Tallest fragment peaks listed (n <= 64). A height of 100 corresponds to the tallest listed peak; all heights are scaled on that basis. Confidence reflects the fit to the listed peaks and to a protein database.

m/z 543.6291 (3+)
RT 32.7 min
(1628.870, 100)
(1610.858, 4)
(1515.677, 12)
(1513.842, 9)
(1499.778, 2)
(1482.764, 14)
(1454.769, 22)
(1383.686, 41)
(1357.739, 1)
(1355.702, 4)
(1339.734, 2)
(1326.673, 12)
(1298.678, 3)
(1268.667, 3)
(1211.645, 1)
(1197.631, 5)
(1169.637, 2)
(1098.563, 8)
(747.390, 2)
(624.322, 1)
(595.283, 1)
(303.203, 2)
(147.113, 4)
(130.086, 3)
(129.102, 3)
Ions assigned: y1+ 147.11; y3+ 303.20; y7+ 747.39; y12+ 1357.74; y13+ 1513.84; b9+ 1098.56; b10+ 1197.63; b11+ 1326.67; b12+ 1383.69; b13+ 1482.76; y1-H2O+ 129.10; y1-NH3+ 130.09; y12-H2O+ 1339.73; b5-NH3+ 624.32; a10+ 1169.64; a11+ 1298.68; a12+ 1355.70; a13+ 1454.77; prec+ 1628.87
Likeliest peptide: DRVRNLQSEVEGVK
Certainty: 99%
Modified residues: none | Molecular formula: C67H117N23O24 | Mass error: +0.8 ppm | Matched intensity: 91% | Protein: Vesicle-associated membrane protein 8 (VAMP8, Q9BV40) | Location: 11-24 | Protein's organism: Homo sapiens | Precursor neutral mass: 1627.865 Da | Residues whose order the peaks leave open: V3-Q7, S8-E9

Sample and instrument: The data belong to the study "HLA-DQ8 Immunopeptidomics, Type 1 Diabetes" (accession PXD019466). This one is from Homo sapiens. The sample: material: B lymphoblastoid cells (EBV-transformed), HLA-DQ8 immunopurified peptides; extract: anti-HLA-DQ immunoaffinity, acid elution. No protease was used to prepare these peptides. Spectra were acquired on Orbitrap Fusion.